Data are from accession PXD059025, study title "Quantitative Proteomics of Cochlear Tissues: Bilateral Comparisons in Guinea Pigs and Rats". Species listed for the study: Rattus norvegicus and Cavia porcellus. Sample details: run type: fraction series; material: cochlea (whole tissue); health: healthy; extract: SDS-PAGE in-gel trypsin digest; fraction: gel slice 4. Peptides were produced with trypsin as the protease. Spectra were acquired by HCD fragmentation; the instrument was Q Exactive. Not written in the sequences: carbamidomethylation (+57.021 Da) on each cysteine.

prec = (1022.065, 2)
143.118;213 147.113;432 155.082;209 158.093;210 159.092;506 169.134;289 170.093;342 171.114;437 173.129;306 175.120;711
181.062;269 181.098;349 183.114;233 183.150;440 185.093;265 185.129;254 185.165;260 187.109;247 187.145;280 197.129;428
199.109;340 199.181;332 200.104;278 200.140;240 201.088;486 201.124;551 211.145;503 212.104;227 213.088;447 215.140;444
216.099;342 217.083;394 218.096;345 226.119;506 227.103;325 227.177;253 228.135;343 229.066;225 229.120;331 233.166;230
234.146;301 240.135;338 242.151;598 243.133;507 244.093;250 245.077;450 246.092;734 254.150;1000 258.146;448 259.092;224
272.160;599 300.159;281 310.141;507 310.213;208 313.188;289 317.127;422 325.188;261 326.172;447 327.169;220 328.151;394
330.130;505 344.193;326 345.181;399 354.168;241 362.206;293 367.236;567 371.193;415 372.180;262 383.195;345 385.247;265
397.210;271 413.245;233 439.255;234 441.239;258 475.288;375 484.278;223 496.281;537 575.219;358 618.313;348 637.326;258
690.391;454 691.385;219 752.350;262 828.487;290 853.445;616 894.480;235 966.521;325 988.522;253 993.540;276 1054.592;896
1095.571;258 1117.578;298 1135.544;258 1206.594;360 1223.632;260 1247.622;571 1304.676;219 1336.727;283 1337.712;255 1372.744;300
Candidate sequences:
  GLTLIELWEGLTVDDIQK - 90%
PTMs: none | Monoisotopic mass: 2042.0936 Da | Bond coverage: 8 of 17 | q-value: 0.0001 | Protein match: Succinyl-CoA:3-ketoacid-coenzyme A transferase (OXCT1, A0A286X7M2) | Residues: 483-500 | Observed mass: 2042.115 Da | Order taken from the database: I5-W8, G10-V13, D14-Q17
Assignments: b3-H2O (254.150); b3 (272.160); b4-H2O (367.236); immonium W (159.092); y2-NH3 (258.146); b2 (171.114); y1 (147.113); y5 (618.313); y10 (1117.578); y17++ (993.540); b4 (385.247); y9 (988.522); a2 (143.118)
Another precursor seems to contribute: NM(+15.99)AEEIIQEIYSQIQSK [z=2] - y2 (234.146); y3 (362.206); y4 (475.288); y7 (853.445); y9 (1095.571); y10 (1223.632)